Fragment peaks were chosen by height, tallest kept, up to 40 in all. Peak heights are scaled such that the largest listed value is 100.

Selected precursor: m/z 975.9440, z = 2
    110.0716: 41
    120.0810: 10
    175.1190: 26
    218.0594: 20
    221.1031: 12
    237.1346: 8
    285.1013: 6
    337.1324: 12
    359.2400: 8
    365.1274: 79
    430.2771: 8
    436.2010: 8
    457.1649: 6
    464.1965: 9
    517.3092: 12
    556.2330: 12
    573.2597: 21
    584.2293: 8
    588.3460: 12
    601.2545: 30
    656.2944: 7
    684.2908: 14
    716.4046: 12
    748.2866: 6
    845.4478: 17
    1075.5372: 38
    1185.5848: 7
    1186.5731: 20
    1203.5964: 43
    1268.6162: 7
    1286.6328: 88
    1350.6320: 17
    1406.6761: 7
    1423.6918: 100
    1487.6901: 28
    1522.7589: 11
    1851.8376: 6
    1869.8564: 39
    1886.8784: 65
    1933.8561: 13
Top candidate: C(+57.02)GFVHM(+15.99)QTEEQASAAIR
Match probability: 99%
Mods: carbamidomethylation on C1 and oxidation on M6
Chemical formula: C80H127N25O28S2
Explained intensity: 80%
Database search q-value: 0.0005
Protein: RNA-binding protein 4.1 isoform X1 (LOC118275408, A0A2H1V535)
Residues: 40-56
Species: Spodoptera frugiperda
Precursor neutral mass: 1949.873 Da
Order taken from the database: C1-G2, T8-E9, A15-I16
Assignments: 110.07 imm H, 120.08 imm F, 175.12 y1, 218.06 b2, 237.13 internal VH, 285.10 internal HM(+15.99), 337.13 a3, 359.24 y3, 365.13 b3, 430.28 y4, 436.20 a4, 464.20 b4, 517.31 y5, 573.26 a5, 588.35 y6, 601.25 b5, 684.29 b6-CH4SO, 716.40 y7, 748.29 b6, 845.45 y8, 1075.54 y10, 1185.58 y11-H2O, 1186.57 y11-NH3, 1203.60 y11, 1286.63 y12-CH4SO, 1350.63 y12, 1423.69 y13-CH4SO, 1487.69 y13, 1522.76 y14-CH4SO

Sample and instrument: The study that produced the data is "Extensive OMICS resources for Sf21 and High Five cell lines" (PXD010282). Species listed for the study: Spodoptera frugiperda and Trichoplusia ni. Conditions of this sample: strain: Sf21; material: cells; extract: tryptic peptides, high pH reversed-phase prefractionated; method: MaxQuant Andromeda peak list, HCD FTMS. The peptides come from proteins digested with trypsin. The software merged each recognised isotope cluster into one peak at charge 1.